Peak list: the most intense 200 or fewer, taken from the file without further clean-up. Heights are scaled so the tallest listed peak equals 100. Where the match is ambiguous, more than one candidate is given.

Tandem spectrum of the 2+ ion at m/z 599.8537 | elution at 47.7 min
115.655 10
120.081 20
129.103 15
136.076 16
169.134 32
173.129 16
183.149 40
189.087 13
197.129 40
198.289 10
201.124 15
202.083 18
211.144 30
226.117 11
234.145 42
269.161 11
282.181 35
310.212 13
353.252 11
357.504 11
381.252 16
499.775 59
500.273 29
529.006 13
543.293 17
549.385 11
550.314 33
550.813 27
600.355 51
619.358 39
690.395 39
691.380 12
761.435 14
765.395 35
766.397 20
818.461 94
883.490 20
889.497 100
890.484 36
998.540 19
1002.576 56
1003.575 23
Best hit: VPLAGAAGGPGIGR[Label:13C(6)]
Posterior probability: 99%
Modifications: a heavy SILAC label on R14
Calculated monoisotopic mass: 1197.6925 Da
Precursor mass error: +0.3 ppm
Cleavages seen: 7 of 13
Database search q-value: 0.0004
Protein match: Small nuclear ribonucleoprotein-associated proteins B and B' (SNRPB, P14678)
Position in protein: 95-108
Organism: Homo sapiens
Ions assigned: [(169.134, "a2"), (183.149, "int. PL-CO"), (197.129, "b2"), (211.144, "int. PL"), (282.181, "int. PLA"), (310.212, "b3"), (353.252, "a4"), (381.252, "b4"), (550.314, "y13²⁺"), (550.813, "y13²⁺ iso1"), (619.358, "y7"), (690.395, "y8"), (761.435, "y9"), (818.461, "y10"), (889.497, "y11"), (1002.576, "y12"), (1003.575, "y12 iso1")]

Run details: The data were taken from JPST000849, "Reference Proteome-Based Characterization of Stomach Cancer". The sample comes from Homo sapiens. The sample: strain: SNU-1; material: cells; health: stomach cancer; fraction: fraction 7. The peptides come from proteins digested with trypsin. The measurements used Q Exactive as the mass spectrometer and HCD for fragmentation.